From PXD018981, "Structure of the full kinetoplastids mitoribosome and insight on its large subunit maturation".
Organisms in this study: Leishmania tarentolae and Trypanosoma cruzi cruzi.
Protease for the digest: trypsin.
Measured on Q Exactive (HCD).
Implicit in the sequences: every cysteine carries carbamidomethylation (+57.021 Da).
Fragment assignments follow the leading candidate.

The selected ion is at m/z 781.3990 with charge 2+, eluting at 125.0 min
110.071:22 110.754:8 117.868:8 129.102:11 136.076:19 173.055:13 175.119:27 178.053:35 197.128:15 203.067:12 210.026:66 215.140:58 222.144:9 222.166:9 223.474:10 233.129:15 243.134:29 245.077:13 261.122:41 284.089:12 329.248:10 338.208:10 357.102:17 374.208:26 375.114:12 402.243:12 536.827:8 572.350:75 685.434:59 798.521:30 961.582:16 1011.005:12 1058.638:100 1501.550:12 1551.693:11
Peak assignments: 175.119 y1 | 402.243 y3 | 572.350 y5 | 685.434 y6 | 798.521 y7 | 961.582 y8 | 1058.638 y9 | 173.055 b2 | 375.114 b4 | 357.102 b4-H2O | 203.067 DS internal | 233.129 PY-CO internal | 245.077 DE internal | 261.122 PY internal | 374.208 PYI internal | 136.076 immonium Y
Leading candidate: GDSDEPYIIGLVQR - confident, 99%
Chemical formula: C68H108N18O24
Calculated mass: 1560.7784 Da
Precursor mass error: +3.2 ppm
Bond coverage: 9 of 13
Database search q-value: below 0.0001
Source protein: Uncharacterized protein (LtaPh_1612200, A0A640KCQ4)
Organism: Leishmania tarentolae